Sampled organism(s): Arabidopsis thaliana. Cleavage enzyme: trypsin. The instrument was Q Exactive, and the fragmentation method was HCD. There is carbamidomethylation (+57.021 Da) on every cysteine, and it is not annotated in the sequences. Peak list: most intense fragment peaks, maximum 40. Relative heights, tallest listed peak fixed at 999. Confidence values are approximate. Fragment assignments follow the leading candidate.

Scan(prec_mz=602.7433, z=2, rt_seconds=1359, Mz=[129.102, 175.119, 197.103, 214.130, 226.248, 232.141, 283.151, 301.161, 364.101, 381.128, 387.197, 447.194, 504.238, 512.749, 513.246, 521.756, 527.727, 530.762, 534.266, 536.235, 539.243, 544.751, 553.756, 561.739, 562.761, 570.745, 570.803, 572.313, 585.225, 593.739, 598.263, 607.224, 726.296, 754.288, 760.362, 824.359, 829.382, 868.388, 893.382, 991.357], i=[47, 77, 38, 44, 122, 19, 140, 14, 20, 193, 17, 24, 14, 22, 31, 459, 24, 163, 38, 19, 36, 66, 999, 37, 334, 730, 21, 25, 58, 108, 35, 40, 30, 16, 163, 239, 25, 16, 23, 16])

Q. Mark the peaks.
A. 175.119 [y1 +R]; 598.263 [y4 +FM(+15.99)E]; 824.359 [y6 +PE]; 991.357 [y7 +S(+79.97)]; 214.130 [b2 +GR]; 381.128 [b3 +S(+79.97)]; 607.224 [b5 +PE]; 754.288 [b6 +F]; 387.197 [y3-CH4SO]; 534.266 [y4-CH4SO]; 760.362 [y6-CH4SO]; 893.382 [y7-H3PO4]; 447.194 [y7-H3PO4 2+]; 197.103 [b2-NH3]; 283.151 [b3-H3PO4]; 364.101 [b3-NH3]; 726.296 [a6]; 553.756 [precursor-H3PO4 2+]; 570.745 [precursor-CH4SO 2+]; 593.739 [precursor-H2O 2+]

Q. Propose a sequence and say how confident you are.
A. GRS(+79.97)PEFM(+15.99)ER (prob. 99%)

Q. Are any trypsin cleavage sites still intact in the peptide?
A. 1 missed, following R2.

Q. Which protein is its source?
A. PEARLI 4 protein (pEARLI 4, Q39177), residues 300 to 308; it is shared, with other genes numbering 1.

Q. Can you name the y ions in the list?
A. y1, y4, y6 and y7.

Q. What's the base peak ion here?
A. The peak at m/z 553.756 is precursor-H3PO4 2+: the whole peptide after loss of phosphoric acid.